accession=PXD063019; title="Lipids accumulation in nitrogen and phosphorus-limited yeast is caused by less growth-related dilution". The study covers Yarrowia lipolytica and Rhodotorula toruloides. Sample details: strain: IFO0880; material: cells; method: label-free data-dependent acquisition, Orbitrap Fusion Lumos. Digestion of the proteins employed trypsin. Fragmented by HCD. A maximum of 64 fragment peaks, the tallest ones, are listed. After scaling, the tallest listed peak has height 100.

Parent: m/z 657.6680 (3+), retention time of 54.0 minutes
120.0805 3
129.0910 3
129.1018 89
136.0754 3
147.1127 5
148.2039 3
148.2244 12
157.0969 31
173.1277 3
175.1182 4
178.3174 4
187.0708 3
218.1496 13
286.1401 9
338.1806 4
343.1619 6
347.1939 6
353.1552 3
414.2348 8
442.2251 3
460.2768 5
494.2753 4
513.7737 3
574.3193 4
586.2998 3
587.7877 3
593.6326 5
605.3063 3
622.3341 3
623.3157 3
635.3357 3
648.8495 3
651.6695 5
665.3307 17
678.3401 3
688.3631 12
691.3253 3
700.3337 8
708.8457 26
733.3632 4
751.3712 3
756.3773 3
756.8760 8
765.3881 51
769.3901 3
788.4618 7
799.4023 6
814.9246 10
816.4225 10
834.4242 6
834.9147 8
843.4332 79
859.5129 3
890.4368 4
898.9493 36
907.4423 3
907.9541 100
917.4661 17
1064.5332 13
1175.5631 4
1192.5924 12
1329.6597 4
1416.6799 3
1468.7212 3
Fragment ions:
y1 +K 147.11
y2 +A 218.15
y3 +E 347.19
y4 +L 460.28
y5 +N 574.32
y6 +N 688.36
y7 +Q 816.42
y8 +T 917.47
y9 +F 1064.53
y10 +Q 1192.59
y11 +H 1329.66
y11^2 665.33
y12 +S 1416.68
y12^2 708.85
y13^2 +L 765.39
y14^2 +V 814.92
y15^2 +G 843.43
y16^2 +E 907.95
b2 +GV 157.10
b3 +E 286.14
b4 +G 343.16
b5 +V 442.23
y7-NH3 799.40
y10-NH3 1175.56
y10-H2O^2 587.79
y12-NH3^2 700.33
y13-NH3^2 756.88
y15-H2O^2 834.42
y15-NH3^2 834.91
y16-H2O^2 898.95
b9-NH3 890.44
a2 129.10
a5 414.23
precursor-H2O^3 651.67
internal EG 187.07
internal LSH 338.18
internal SHQ 353.16
imm(F) 120.08
Peptide matches:
1. GVEGVLSHQFTQNNLEAK: 0.99
Molecular formula: C85H135N25O29 | Mass error: -1.8 ppm | Intensity explained: 87% | Neutral mass: 1969.982 Da | Stretches of unproven order: G1-V2